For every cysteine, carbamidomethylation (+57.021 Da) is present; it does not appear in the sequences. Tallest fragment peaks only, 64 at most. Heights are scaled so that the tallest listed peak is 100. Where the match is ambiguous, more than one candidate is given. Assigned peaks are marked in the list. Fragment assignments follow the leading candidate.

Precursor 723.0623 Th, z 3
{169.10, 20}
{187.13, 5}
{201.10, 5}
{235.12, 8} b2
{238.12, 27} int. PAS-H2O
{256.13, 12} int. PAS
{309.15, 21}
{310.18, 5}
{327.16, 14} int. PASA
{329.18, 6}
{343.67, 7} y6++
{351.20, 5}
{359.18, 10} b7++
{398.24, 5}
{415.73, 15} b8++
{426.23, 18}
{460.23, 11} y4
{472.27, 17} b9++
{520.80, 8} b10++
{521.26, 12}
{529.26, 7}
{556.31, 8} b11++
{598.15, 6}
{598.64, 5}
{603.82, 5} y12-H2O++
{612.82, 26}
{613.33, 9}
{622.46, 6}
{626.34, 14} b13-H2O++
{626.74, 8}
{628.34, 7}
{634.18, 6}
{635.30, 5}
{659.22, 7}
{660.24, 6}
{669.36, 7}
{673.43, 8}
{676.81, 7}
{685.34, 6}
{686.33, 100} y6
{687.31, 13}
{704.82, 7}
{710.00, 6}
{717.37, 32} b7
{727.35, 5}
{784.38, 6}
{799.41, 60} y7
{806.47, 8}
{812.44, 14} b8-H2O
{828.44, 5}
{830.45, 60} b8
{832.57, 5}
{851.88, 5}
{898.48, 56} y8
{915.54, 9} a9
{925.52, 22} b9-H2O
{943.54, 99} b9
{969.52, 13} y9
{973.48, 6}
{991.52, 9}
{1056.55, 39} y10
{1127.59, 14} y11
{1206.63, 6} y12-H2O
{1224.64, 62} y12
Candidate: HPSQAPVLLPASAVLPEMGPR - very high
Intensity explained: 71% | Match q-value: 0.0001 | Protein match: Chorein N-terminal domain-containing protein (TGME49_291180, S8F0C5) | Location: 2467-2487 | Organism: Toxoplasma gondii | Observed mass: 2166.165 Da | Order not fixed by the main ion series: H1-P2, S3-V7, P16-E17, M18-R21

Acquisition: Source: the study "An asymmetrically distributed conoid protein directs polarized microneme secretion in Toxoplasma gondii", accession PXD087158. This one is from Toxoplasma gondii ME49. Recorded for this sample: extract: streptavidin enrichment of biotinylated proteins, in-gel tryptic digest. Protease: trypsin.